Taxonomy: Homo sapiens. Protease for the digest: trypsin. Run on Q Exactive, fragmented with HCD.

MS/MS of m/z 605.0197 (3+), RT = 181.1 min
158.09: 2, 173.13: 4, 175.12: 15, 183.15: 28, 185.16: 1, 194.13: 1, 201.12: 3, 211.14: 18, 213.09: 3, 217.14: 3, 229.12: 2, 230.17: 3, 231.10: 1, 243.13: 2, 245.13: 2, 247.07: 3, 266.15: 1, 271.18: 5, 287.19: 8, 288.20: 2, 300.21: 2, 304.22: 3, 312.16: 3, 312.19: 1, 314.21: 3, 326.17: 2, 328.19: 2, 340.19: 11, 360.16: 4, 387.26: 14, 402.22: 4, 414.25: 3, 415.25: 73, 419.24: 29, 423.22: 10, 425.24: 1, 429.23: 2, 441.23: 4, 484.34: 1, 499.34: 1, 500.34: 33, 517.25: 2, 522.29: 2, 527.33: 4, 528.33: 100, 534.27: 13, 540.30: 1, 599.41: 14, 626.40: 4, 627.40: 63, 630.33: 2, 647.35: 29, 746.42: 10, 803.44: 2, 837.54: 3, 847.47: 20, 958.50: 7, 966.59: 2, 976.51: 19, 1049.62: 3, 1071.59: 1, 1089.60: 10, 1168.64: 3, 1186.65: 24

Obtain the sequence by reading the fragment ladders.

Precursor record: m/z 605.0197 | charge 3+ | neutral mass 1812.037 Da.

Reading the y ions from the C-terminus, with water plus a proton (19.018) as the start:
y1 175.12: +156.10 = R
y2 288.20: +113.08 = L/I
y3 419.24: +131.04 = M
y4 534.27: +115.03 = D
y5 647.35: +113.08 = L/I
y6 746.42: +99.07 = V
y7 847.47: +101.05 = T
y8 976.51: +129.04 = E
y9 1089.60: +113.09 = L/I
y10 1186.65: +97.05 = P
The last y ion falls 626.39 short of MH+, which corresponds to a stretch that the mass alone does not identify

For the b series, read from the N-terminus and start from a proton (1.007):
b1 287.19: +286.18 = G with the terminal +229.16
b2 415.25: +128.06 = Q
b3 528.33: +113.08 = L/I
b4 627.40: +99.07 = V
b6 837.54: +210.14 = a gap, perhaps L/I + P
b7 966.59: +129.05 = E

The peptide in the match is [TMT6plex]-GQLVPLETVLDMLR, at 1812.038 Da by calculation. Note that the steps do not separate L from I.

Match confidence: 99%
Peak labels: 158.09 [y1-NH3], 173.13 [int(TV-CO)], 175.12 [y1], 183.15 [int(PL-CO)], 201.12 [int(TV)], 211.14 [int(PL)], 213.09 [int(ET-H2O)], 217.14 [int(ML-CO)], 229.12 [int(LD)], 230.17 [tag ion], 231.10 [int(ET)], 243.13 [int(LE)], 245.13 [int(ML)], 247.07 [int(DM)], 271.18 [y2-NH3], 287.19 [b1], 288.20 [y2], 314.21 [int(TVL)], 328.19 [int(VLD)], 340.19 [int(PLE)], 360.16 [int(LDM)], 387.26 [a2], 402.22 [y3-NH3], 415.25 [b2], 419.24 [y3], 429.23 [int(TVLD)], 441.23 [int(PLET)], 500.34 [a3], 517.25 [y4-NH3], 528.33 [b3], 534.27 [y4], 540.30 [int(PLETV)], 599.41 [a4], 627.40 [b4], 630.33 [y5-NH3], 647.35 [y5], 746.42 [y6], 837.54 [b6], 847.47 [y7], 958.50 [y8-H2O], 966.59 [b7], 976.51 [y8], 1049.62 [b8-H2O], 1071.59 [y9-H2O], 1089.60 [y9], 1168.64 [y10-H2O], 1186.65 [y10]